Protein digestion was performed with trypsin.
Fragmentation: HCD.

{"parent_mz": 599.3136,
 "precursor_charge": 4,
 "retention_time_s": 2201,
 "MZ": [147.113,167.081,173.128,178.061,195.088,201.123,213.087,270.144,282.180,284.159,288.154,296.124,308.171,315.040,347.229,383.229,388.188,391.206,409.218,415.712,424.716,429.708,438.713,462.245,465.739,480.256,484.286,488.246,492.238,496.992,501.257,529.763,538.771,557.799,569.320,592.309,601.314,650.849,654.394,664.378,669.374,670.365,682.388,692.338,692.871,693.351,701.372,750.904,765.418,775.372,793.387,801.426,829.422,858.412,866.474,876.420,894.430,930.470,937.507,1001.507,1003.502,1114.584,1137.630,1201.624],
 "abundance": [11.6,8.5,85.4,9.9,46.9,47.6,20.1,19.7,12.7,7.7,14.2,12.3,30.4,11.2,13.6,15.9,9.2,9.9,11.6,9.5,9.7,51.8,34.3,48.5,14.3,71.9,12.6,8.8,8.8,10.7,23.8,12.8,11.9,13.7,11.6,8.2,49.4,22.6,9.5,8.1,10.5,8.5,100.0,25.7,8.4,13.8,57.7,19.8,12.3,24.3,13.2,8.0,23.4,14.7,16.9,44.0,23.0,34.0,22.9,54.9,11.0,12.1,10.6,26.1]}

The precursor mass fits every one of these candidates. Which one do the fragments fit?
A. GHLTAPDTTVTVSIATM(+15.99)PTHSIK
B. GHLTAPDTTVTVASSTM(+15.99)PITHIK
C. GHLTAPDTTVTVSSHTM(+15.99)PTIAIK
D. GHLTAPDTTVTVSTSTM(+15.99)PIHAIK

Answer: A
Count of matched b and y ions: 24 for A, 14 for B, 16 for C and 16 for D.

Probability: 99%
Peak assignments: 147.113 is y1 +K, 347.229 is y3 +SI, 484.286 is y4 +H, 682.388 is y6 +PT, 829.422 is y7 +M(+15.99), 930.470 is y8 +T, 465.739 is y8++, 1001.507 is y9 +A, 501.257 is y9++, 1114.584 is y10 +I, 557.799 is y10++, 1201.624 is y11 +S, 601.314 is y11++, 650.849 is y12++ +V, 701.372 is y13++ +T, 750.904 is y14++ +V, 801.426 is y15++ +T, 195.088 is b2 +GH, 308.171 is b3 +L, 409.218 is b4 +T, 480.256 is b5 +A, 692.338 is b7 +PD, 793.387 is b8 +T, 894.430 is b9 +T, 664.378 is y6-H2O, 866.474 is y8-CH4SO, 937.507 is y9-CH4SO, 1137.630 is y11-CH4SO, 569.320 is y11-CH4SO++, 592.309 is y11-H2O++, 669.374 is y13-CH4SO++, 391.206 is b4-H2O, 462.245 is b5-H2O, 775.372 is b8-H2O, 388.188 is b8-H2O++, 876.420 is b9-H2O, 438.713 is b9-H2O++, 488.246 is b10-H2O++, 538.771 is b11-H2O++, 173.128 is TV-CO internal, 201.123 is TV internal, 213.087 is PD internal, 270.144 is TAP internal, 288.154 is TVS internal, 383.229 is LTAP internal